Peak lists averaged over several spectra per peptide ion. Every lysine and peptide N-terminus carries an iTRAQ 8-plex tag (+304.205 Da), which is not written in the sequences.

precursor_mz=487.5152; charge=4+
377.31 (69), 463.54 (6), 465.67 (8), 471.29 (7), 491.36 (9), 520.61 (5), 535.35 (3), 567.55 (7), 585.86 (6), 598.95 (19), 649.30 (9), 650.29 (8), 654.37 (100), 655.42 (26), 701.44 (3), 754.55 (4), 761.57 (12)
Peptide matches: {"DAYVGDEAQSKR": "toss-up, 60%", "something unlisted": "toss-up, 40%"}
Peaks accounted for: 654.37 [b3]; 377.31 [b4(2+)]; 655.42 [b3 isotope]; 491.36 [b2]

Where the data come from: The biological material was derived from Arabidopsis thaliana. The technique used to fragment the peptides was CID. MS2 resolution: low (0.5 m/z tolerance).